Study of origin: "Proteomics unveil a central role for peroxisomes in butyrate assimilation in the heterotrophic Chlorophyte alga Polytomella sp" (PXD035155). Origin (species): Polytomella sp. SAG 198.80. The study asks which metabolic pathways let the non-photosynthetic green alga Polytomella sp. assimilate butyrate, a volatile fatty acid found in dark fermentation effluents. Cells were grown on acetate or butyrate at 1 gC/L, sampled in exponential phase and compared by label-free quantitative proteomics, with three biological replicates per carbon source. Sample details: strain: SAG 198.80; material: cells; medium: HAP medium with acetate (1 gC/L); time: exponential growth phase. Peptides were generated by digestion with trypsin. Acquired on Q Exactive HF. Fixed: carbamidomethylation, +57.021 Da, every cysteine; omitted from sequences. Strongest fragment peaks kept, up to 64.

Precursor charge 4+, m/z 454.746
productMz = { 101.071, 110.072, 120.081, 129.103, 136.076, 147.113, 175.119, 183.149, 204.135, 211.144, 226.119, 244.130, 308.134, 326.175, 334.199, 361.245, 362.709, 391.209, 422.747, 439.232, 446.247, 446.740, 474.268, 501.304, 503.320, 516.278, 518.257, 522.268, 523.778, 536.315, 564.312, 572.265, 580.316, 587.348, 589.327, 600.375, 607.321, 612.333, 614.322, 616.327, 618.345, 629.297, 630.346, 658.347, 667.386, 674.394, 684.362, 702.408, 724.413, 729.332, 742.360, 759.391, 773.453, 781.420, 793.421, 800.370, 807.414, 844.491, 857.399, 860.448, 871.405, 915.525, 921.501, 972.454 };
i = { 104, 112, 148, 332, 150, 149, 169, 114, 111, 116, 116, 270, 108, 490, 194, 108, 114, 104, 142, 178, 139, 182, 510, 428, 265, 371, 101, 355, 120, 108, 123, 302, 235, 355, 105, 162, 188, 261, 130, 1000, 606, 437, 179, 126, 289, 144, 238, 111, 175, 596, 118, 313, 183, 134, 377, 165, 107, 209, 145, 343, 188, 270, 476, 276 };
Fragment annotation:
147.11,y(1)
204.14,y(2)
501.30,y(5)
630.35,y(6)
921.50,y(8)
439.23,b(4)
658.35,b(11)(2+)
129.10,y(1)-H2O
612.33,y(6)-H2O
516.28,y(9)-H2O(2+)
308.13,b(3)-H2O
522.27,b(5)-H2O
101.07,Q immonium
110.07,H immonium
136.08,Y immonium
Proposed peptides:
1. HSTLTQVQYKEPSLGK (prob. 90%)
Formula: C80H130N22O26
Theoretical neutral mass: 1814.9527 Da
Observed mass: 1814.955 Da
Probable co-eluting peptide: GACRPSLDAATLK (3+, m/z 453.91): y(3) 361.25, y(5) 503.32, y(6) 618.35, b(8) 857.40